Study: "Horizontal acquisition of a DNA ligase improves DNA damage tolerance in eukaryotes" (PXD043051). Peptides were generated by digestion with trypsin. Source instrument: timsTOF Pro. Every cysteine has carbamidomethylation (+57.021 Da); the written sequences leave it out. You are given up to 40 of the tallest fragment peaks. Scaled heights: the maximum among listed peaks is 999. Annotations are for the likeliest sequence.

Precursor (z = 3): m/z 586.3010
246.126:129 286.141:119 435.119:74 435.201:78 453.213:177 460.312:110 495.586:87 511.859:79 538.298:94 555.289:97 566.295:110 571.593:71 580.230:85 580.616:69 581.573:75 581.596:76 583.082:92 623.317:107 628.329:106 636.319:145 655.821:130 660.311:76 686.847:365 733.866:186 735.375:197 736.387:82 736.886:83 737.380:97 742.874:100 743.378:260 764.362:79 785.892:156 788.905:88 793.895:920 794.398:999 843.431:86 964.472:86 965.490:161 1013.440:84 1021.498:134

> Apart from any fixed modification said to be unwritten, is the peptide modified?
Negative.

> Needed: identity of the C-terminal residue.
K, that is, lysine.

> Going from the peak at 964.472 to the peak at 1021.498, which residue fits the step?
The peaks are 57.026 apart, matching glycine (G) with residue mass 57.021.

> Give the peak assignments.
460.312  y(4)
964.472  y(8)
1021.498  y(9)
636.319  y(11)++
686.847  y(12)++
793.895  y(14)++
843.431  y(15)++
286.141  b(3)
623.317  b(6)
736.387  b(7)
580.616  precursor-NH3+++
794.398  y(14)++ iso1

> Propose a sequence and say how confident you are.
{"AVDVTHIGSQCELSLK": "99%"}

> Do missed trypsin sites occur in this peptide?
It has none.

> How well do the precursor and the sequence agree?
The calculated m/z comes out at 586.3015, for an error of -0.8 ppm.